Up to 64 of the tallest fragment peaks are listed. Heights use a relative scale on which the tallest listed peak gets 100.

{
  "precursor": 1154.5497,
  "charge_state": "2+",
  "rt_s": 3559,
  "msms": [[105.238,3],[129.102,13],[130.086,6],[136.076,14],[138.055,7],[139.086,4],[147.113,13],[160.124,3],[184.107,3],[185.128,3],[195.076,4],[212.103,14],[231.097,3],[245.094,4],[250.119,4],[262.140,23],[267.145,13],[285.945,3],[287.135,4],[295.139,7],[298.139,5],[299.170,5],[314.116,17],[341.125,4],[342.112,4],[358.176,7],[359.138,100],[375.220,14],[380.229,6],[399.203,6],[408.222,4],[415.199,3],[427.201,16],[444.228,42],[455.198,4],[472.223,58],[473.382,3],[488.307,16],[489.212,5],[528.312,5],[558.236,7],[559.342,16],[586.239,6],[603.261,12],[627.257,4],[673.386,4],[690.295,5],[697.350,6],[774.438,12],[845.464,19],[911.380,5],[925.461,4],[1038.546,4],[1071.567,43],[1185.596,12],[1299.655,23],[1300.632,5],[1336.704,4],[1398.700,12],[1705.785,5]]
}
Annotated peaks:
- y(1) +K, 147.113
- y(2) +D, 262.140
- y(3) +I, 375.220
- y(4) +L, 488.307
- y(5) +A, 559.342
- y(6) +N, 673.386
- y(7) +T, 774.438
- y(8) +A, 845.464
- y(10) +PE, 1071.567
- y(11) +N, 1185.596
- y(12) +N, 1299.655
- y(13) +V, 1398.700
- b(2) +[Carbamidomethyl]-GP, 212.103
- b(3) +M[Oxidation], 359.138
- b(4) +I, 472.223
- b(5) +M, 603.261
- b(6) +S, 690.295
- y(1)-H2O, 129.102
- y(1)-NH3, 130.086
- b(3)-CH4SO, 295.139
- b(3)-H2O, 341.125
- b(4)-CH4SO, 408.222
- a(2), 184.107
- a(4), 444.228
- AL internal, 185.128
- PM[Oxidation] internal, 245.094
- ATN internal, 287.135
- PEA internal, 298.139
- NAL internal, 299.170
- PM[Oxidation]I internal, 358.176
- immonium Y, 136.076
Candidates:
- [Carbamidomethyl]-GPM[Oxidation]IMSGYVNNPEATNALIDK (0.70)
- something else (0.30)
Measured neutral mass: 2307.085 Da

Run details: The digesting enzyme was trypsin. Fragmentation: HCD; instrument: Q Exactive.